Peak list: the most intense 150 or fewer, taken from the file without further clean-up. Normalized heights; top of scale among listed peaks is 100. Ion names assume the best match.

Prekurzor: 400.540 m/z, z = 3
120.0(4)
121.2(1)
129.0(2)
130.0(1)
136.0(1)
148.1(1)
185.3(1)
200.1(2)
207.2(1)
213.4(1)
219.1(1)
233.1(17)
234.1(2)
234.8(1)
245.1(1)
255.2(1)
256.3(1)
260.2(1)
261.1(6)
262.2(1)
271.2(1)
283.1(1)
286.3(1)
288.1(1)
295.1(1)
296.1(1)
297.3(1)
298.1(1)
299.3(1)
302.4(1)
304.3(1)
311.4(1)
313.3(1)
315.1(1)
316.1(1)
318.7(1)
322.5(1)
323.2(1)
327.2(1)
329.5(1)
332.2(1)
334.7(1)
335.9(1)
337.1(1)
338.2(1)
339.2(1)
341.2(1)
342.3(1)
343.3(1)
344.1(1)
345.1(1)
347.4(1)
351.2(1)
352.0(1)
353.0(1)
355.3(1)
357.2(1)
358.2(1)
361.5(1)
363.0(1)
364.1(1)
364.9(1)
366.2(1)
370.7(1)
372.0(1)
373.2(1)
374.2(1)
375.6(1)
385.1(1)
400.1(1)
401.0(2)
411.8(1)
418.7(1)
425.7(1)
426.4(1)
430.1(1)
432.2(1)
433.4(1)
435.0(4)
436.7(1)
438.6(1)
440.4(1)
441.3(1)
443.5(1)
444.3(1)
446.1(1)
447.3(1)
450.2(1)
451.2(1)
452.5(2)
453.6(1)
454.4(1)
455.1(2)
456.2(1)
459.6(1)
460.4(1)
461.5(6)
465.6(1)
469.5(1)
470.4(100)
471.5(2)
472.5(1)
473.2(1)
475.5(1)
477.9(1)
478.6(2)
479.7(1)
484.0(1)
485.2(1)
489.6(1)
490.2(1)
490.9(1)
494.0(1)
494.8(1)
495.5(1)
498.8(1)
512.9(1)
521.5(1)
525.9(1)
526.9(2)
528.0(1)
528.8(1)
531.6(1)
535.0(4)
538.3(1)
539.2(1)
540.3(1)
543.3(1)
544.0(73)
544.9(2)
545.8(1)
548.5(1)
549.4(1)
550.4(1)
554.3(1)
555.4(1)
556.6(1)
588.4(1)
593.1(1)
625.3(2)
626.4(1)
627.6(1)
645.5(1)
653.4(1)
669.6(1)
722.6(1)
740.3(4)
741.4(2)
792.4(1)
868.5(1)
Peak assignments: 625.3: y5 | 740.3: y6 | 435.0: y7²⁺ | 470.4: y8²⁺ | 544.0: y9²⁺ | 261.1: b2 | 233.1: a2 | 120.0: F immonium | 626.4: y5 iso1 | 741.4: y6 iso1
Sequence: LFAKDSSRFE
Match confidence: 99%
Modified residues: none
Molecular formula: C54H82N14O17
Explained intensity: 74%
Bond coverage: 5 of 9
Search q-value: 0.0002
Taxon: Schizosaccharomyces pombe
Neutral mass: 1198.598 Da
Order not shown by the fragments: S6-E10

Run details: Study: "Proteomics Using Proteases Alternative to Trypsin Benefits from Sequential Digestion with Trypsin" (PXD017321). Species of origin: Schizosaccharomyces pombe OY26. Recorded for this sample: strain: oy26; material: whole cell lysate; extract: in-gel digest with GluC. Protein cleavage by Glu-C. Mass spectrometer LTQ Orbitrap Elite, fragmentation CID. Low-resolution MS/MS; allow 0.5 m/z on fragment masses.